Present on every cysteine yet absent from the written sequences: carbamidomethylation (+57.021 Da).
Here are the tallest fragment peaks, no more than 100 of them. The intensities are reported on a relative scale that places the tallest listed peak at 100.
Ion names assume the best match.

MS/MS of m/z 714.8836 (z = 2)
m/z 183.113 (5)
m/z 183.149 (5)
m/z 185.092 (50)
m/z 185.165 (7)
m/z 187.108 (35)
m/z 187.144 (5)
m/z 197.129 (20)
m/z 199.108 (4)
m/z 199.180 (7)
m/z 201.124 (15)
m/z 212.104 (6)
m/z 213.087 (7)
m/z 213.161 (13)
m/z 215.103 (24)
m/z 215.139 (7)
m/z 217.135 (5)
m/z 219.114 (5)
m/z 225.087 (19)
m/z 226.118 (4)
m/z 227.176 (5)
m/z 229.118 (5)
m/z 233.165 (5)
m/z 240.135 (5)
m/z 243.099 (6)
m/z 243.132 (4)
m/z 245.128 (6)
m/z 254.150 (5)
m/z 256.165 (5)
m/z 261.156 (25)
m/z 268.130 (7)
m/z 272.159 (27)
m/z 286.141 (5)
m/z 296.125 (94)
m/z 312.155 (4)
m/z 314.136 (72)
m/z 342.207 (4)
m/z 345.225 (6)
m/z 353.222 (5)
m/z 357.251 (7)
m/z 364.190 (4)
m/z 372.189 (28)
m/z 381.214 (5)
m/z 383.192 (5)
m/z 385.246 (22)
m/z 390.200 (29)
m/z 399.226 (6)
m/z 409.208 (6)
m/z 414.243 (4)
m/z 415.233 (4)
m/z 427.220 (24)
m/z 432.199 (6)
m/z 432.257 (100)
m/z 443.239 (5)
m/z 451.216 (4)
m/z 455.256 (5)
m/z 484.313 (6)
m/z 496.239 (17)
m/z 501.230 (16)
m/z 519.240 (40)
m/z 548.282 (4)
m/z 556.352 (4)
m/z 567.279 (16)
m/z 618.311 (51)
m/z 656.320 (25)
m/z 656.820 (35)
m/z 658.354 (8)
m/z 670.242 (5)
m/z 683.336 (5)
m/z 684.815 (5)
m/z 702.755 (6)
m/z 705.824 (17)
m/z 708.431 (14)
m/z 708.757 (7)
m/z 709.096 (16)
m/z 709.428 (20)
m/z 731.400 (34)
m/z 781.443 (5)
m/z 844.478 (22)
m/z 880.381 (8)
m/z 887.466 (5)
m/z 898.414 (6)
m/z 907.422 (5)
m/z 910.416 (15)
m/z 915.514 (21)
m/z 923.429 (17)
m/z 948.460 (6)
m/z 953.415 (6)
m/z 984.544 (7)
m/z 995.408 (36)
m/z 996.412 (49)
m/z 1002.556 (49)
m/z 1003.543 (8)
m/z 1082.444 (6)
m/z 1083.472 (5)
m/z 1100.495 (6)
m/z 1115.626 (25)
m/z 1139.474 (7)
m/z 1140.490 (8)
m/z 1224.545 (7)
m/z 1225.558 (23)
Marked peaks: {"261.156": "y3", "390.200": "y4", "519.240": "y5", "618.311": "y6", "731.400": "y7", "844.478": "y8", "915.514": "y9", "1002.556": "y10", "1115.626": "y11", "185.092": "b2", "314.136": "b3", "427.220": "b4", "187.108": "y2-NH3", "372.189": "y4-H2O", "501.230": "y5-H2O", "984.544": "y10-H2O", "296.125": "b3-H2O", "409.208": "b4-H2O", "496.239": "b5-H2O", "567.279": "b6-H2O", "286.141": "a3", "399.226": "a4", "183.113": "internal IS-H2O", "185.165": "internal IV-CO", "199.180": "internal LI-CO", "201.124": "internal IS", "213.161": "internal IV", "215.139": "internal EI-CO", "227.176": "internal LI", "229.118": "internal VE", "243.132": "internal EI", "254.150": "internal ISA-H2O", "272.159": "internal ISA", "385.246": "internal ISAL"}
Best hit: [+26.0157]-ASEISALIVEEGGK [likely, 80%]

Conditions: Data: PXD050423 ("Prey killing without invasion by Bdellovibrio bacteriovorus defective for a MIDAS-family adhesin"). Sample conditions: organism: Escherichia coli prey with Bdellovibrio bacteriovorus predator; strain: B. bacteriovorus HD100 Δbd0875 on E. coli S17-1; material: empty bdelloplasts enriched by Percoll gradient; genotype: predator deletion of bd0875 (MIDAS adhesin). Digest: trypsin. The mass spectrometer used was Q Exactive, with HCD as the fragmentation method.